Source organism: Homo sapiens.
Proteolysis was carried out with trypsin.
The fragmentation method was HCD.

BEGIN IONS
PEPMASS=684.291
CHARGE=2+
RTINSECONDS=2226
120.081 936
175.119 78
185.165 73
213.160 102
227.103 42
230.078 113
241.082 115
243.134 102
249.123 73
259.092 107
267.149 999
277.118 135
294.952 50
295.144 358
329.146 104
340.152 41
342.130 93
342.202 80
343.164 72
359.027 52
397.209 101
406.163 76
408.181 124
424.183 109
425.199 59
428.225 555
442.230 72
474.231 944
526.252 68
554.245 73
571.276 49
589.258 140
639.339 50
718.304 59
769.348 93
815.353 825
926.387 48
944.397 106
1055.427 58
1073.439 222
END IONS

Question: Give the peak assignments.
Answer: 175.12 is y1; 474.23 is y4; 589.26 is y5; 718.30 is y6; 815.35 is y7; 408.18 is y7++; 944.40 is y8; 1073.44 is y9; 295.14 is b2; 424.18 is b3; 926.39 is y8-H2O; 1055.43 is y9-H2O; 267.15 is a2; 227.10 is internal EP; 241.08 is internal EE-H2O; 249.12 is internal FE-CO; 259.09 is internal EE; 277.12 is internal FE; 342.13 is internal PED; 406.16 is internal FEE; 120.08 is imm. F

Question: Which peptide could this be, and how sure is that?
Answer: FFEEPEDPSN[Deamidated]R
P(correct): 99%